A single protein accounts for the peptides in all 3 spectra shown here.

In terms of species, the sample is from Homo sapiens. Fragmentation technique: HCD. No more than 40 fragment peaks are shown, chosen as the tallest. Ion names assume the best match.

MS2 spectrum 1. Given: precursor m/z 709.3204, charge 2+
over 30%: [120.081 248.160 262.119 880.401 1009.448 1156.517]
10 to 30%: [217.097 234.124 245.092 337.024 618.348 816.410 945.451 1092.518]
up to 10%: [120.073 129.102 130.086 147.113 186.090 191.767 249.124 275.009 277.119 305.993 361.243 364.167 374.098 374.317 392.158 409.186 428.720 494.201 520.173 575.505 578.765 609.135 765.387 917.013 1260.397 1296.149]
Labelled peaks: [(147.11, "y1 +K"), (248.16, "y2 +T"), (361.24, "y3 +I"), (618.35, "y5 +QE"), (765.39, "y6 +M(ox)"), (880.40, "y7 +D"), (1009.45, "y8 +E"), (1156.52, "y9 +F"), (578.77, "y9 2+"), (262.12, "b2 +FN"), (409.19, "b3 +F"), (129.10, "y1-H2O"), (130.09, "y1-NH3"), (816.41, "y7-CH4SO"), (945.45, "y8-CH4SO"), (1092.52, "y9-CH4SO"), (245.09, "b2-NH3"), (392.16, "b3-NH3"), (234.12, "a2"), (249.12, "int. FE-CO"), (277.12, "int. FE"), (520.17, "int. EDM(ox)Q"), (120.08, "immonium F")]
Suggested sequence: FNFEDM(ox)QEITK, very strong

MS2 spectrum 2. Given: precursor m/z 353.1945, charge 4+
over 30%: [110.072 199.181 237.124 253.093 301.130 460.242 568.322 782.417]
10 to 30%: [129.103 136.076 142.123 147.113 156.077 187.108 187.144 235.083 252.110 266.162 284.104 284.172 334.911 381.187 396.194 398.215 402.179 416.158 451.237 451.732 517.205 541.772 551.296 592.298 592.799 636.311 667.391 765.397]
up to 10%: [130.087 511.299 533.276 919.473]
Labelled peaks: [(147.11, "y1 +K"), (284.17, "y2 +H"), (398.22, "y3 +N"), (511.30, "y4 +L"), (568.32, "y5 +G"), (667.39, "y6 +V"), (782.42, "y7 +D"), (919.47, "y8 +H"), (460.24, "y8 2+"), (541.77, "y9 2+ +Y"), (592.30, "y10 2+ +T"), (129.10, "y1-H2O"), (130.09, "y1-NH3"), (266.16, "y2-H2O"), (381.19, "y3-NH3"), (551.30, "y5-NH3"), (765.40, "y7-NH3"), (451.24, "y8-H2O 2+"), (451.73, "y8-NH3 2+"), (199.18, "a2"), (252.11, "int. NH"), (253.09, "int. HD"), (301.13, "int. YH"), (402.18, "int. TYH"), (416.16, "int. YHD"), (517.21, "int. TYHD"), (110.07, "immonium H"), (136.08, "immonium Y"), (592.80, "y10 2+ M+1")]
Suggested sequence: ILTYHDVGLNHK, very strong

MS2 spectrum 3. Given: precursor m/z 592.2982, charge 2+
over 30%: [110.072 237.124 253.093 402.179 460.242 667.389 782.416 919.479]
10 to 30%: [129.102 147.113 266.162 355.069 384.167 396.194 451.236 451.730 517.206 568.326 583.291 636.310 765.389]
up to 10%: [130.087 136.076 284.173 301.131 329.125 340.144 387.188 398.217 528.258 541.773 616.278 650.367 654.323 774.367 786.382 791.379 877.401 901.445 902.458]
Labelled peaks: [(147.11, "y1 +K"), (284.17, "y2 +H"), (398.22, "y3 +N"), (568.33, "y5 +GL"), (667.39, "y6 +V"), (782.42, "y7 +D"), (919.48, "y8 +H"), (460.24, "y8 2+"), (541.77, "y9 2+ +Y"), (402.18, "b3 +TYH"), (517.21, "b4 +D"), (616.28, "b5 +V"), (786.38, "b7 +GL"), (129.10, "y1-H2O"), (130.09, "y1-NH3"), (266.16, "y2-H2O"), (650.37, "y6-NH3"), (765.39, "y7-NH3"), (902.46, "y8-NH3"), (451.24, "y8-H2O 2+"), (451.73, "y8-NH3 2+"), (384.17, "b3-H2O"), (237.12, "a2"), (583.29, "parent-H2O 2+"), (253.09, "int. HD"), (301.13, "int. YH"), (110.07, "immonium H"), (136.08, "immonium Y")]
Suggested sequence: TYHDVGLNHK, very strong

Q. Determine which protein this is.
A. Protein NDRG4 (NDRG4, Q9ULP0).

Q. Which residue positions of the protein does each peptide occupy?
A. ILTYHDVGLNHK (33-44), TYHDVGLNHK (35-44), FNFEDMQEITK (51-61).

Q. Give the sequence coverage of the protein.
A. 23 out of 352 residues (7%).